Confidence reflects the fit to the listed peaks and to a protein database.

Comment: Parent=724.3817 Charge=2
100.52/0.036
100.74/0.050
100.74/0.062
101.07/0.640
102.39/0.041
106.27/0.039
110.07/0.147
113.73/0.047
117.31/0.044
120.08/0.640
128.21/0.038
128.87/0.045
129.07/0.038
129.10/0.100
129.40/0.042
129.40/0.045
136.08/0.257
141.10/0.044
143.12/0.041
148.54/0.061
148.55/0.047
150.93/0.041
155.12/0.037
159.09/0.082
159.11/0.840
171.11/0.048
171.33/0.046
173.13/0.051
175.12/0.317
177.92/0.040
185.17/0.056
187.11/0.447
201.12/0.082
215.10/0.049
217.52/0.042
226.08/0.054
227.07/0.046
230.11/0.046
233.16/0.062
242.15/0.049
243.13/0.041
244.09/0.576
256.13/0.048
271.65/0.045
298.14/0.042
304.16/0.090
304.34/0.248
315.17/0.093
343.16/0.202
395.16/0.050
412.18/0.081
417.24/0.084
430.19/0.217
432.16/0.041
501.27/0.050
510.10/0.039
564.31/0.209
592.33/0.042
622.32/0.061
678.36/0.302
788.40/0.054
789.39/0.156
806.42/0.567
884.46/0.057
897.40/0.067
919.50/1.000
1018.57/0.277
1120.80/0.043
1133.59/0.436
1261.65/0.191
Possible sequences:
- SVQDVIQNFLER [99%]
PTMs: none | Chemical formula: C63H102N18O21 | Monoisotopic mass: 1446.7467 Da | Mass error: +1.5 ppm | Bonds covered: 10 of 11 | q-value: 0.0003 | Neutral mass: 1446.749 Da | Termini: one end was not made by the enzyme | Residues whose order the peaks leave open: S1-V2
Peak annotations: y1 = 175.12, y2 = 304.16, y3 = 417.24, y4 = 564.31, y5 = 678.36, y6 = 806.42, y7 = 919.50, y8 = 1018.57, y9 = 1133.59, y10 = 1261.65, b2 = 187.11, b3 = 315.17, b4 = 430.19, y6-H2O = 788.40, y6-NH3 = 789.39, y10-H2O 2+ = 622.32, b3-NH3 = 298.14, b4-H2O = 412.18, a2 = 159.11, int. DV = 215.10, int. IQ = 242.15, int. LE = 243.13, int. QD = 244.09, int. VQD = 343.16, Imm-Q = 101.07, Imm-F = 120.08

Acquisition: Enzyme used for proteolysis: trypsin. Instrument used: Q Exactive.